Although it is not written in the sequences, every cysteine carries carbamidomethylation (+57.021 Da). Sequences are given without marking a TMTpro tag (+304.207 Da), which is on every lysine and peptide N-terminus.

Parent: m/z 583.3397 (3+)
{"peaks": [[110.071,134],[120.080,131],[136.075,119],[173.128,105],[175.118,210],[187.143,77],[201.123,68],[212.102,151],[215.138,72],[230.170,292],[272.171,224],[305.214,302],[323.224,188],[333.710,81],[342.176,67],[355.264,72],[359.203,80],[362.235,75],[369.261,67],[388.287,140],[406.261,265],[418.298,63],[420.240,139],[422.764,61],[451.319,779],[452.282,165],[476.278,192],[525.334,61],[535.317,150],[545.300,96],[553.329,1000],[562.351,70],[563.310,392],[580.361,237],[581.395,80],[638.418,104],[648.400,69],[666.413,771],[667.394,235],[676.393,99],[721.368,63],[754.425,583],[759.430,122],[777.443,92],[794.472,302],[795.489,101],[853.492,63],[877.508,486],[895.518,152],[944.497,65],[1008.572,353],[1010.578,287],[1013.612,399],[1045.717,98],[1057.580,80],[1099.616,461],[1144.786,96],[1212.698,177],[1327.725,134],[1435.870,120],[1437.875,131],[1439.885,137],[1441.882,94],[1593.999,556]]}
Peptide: TFLQTVSSEK
Certainty: 99%
Runners-up: n/a
Mods: only the fixed ones
Chemical formula: C66[13C]14H132N14[15N]4O24
Explained intensity: 47%
Cleavages seen: 9 of 9
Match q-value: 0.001
Source protein: Large ribosomal subunit protein mL53 (Mrpl53, Q9D1H8)
Taxon: Mus musculus
Precursor neutral mass: 1746.997 Da
Order not shown by the fragments: none
Fragment matches: {"120.080": "immonium F", "173.128": "internal TV-28", "201.123": "internal TV", "305.214": "tag ion", "406.261": "b1", "451.319": "y1", "525.334": "a2", "535.317": "b2-18", "553.329": "b2", "562.351": "y2-18", "580.361": "y2", "638.418": "a3", "648.400": "b3-18", "666.413": "b3", "667.394": "y3", "754.425": "y4", "777.443": "b4-17", "794.472": "b4", "853.492": "y5", "877.508": "b5-18", "895.518": "b5"}

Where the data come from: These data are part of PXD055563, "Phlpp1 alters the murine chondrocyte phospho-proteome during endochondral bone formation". Organism(s): Mus musculus. The sample: material: chondrocytes; extract: total protein (unenriched); fraction: 02. Proteolysis was carried out with trypsin. Instrument = Orbitrap Fusion Lumos.